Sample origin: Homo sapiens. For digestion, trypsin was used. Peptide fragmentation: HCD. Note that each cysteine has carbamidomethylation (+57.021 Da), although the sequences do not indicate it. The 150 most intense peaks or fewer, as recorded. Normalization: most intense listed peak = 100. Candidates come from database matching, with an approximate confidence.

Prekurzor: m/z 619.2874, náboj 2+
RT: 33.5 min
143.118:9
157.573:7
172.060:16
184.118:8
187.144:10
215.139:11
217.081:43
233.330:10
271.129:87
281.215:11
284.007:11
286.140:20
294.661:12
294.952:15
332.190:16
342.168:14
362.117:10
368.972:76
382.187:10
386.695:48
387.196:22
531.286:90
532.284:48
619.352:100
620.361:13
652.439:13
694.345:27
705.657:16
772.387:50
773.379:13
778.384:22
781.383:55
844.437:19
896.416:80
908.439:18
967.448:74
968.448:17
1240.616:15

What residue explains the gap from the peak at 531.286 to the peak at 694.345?
The distance between the peaks is 163.059, which fits the residue mass of tyrosine (Y), 163.063.

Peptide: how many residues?
Peptide length = 11 residues.

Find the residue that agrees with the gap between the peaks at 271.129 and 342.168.
The gap comes to 71.039. The residue that fits is alanine (A), residue mass 71.037.

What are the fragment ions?
b1 (172.060), b2 (271.129), internal VAD (286.140), y3 (332.190), b3 (342.168), y7-H2O^2 (382.187), y5 (531.286), y6 (694.345), y7 (781.383), y8 (896.416), y9 (967.448), y9+i (968.448)

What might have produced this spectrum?
1. (ac)-EVADSYAQNAK - almost certain